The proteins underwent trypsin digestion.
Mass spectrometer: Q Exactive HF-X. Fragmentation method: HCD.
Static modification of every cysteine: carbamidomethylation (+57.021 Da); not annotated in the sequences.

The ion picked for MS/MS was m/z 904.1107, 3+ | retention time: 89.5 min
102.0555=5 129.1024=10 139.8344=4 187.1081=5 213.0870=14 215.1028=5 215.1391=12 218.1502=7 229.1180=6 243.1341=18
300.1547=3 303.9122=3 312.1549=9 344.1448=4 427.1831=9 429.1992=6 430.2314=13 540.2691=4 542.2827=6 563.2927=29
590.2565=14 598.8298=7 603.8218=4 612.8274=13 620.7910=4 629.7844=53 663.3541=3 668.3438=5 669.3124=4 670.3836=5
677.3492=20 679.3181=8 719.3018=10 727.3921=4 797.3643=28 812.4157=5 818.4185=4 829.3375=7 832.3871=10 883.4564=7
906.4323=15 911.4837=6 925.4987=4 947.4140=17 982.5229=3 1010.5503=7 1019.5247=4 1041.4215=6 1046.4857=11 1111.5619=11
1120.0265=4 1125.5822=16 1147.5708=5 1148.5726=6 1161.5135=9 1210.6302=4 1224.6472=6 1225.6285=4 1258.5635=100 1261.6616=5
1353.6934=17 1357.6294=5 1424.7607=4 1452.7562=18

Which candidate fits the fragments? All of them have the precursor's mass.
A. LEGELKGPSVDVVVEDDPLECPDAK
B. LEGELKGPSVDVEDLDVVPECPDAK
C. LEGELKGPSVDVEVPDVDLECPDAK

The peptide is LEGELKGPSVDVEVPDVDLECPDAK (C). b and y ions that find a matching peak: 17 for A, 20 for B and 27 for C.

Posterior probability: 99%
Peaks accounted for:
imm E	102.0555
y1-18	129.1024
int(SV)	187.1081
int(PD)	213.0870
int(VD)	215.1028
a2	215.1391
y2	218.1502
int(VE)	229.1180
b2	243.1341
b3	300.1547
int(VPD)	312.1549
int(DVE)	344.1448
int(PDVD)	427.1831
b4	429.1992
y4	430.2314
int(PDVDL)	540.2691
b5	542.2827
b11^2	563.2927
y5	590.2565
b12-18^2	603.8218
b12^2	612.8274
y11^2	629.7844
b13-18^2	668.3438
int(PDVDLE)	669.3124
b6	670.3836
b13^2	677.3492
y12^2	679.3181
y6	719.3018
b7	727.3921
y7	832.3871
b9	911.4837
y8	947.4140
b10	1010.5503
y9	1046.4857
b11	1125.5822
y10	1161.5135
b12	1224.6472
y11	1258.5635
b13	1353.6934
y12	1357.6294
a14	1424.7607
b14	1452.7562